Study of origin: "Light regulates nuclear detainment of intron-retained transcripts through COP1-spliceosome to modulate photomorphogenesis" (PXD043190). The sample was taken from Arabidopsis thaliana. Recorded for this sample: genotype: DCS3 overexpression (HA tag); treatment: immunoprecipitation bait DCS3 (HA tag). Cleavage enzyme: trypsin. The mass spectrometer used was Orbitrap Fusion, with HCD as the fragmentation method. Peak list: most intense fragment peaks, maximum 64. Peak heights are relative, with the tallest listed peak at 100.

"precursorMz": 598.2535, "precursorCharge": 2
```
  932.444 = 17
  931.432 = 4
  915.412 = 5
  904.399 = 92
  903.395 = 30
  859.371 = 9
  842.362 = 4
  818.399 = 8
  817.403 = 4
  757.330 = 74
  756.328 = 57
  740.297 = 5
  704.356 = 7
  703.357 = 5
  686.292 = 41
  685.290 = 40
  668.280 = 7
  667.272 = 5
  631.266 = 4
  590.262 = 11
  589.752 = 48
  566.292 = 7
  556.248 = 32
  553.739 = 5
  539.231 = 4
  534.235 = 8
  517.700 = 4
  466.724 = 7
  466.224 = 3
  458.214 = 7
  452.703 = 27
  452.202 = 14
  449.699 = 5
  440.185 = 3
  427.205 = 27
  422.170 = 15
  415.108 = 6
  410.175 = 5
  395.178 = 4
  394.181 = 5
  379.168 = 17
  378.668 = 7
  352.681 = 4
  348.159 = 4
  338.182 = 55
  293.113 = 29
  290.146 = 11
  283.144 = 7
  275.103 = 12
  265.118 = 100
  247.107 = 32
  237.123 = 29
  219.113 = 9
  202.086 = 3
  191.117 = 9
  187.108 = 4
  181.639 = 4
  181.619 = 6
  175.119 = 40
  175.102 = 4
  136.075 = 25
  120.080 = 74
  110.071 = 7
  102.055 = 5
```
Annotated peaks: {"175.12": "y1+", "290.15": "y2+", "427.21": "y3+", "556.25": "y4+", "685.29": "y5+", "756.33": "y6+", "378.67": "y6++", "903.40": "y7+", "452.20": "y7++", "293.11": "b2+", "440.19": "b3+", "410.18": "y3-NH3+", "275.10": "b2-H2O+", "422.17": "b3-H2O+", "102.06": "a1+", "265.12": "a2+", "191.12": "internal FA-CO", "219.11": "internal FA", "110.07": "imm(H)", "120.08": "imm(F)", "136.08": "imm(Y)"}
Best hit: EYFAEEHDR (very strong, 99%)
PTMs: none | Molecular formula: C52H70N14O19 | Theoretical neutral mass: 1194.4942 Da | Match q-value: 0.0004 | Precursor neutral mass: 1194.492 Da | Order not shown by the fragments: E1-Y2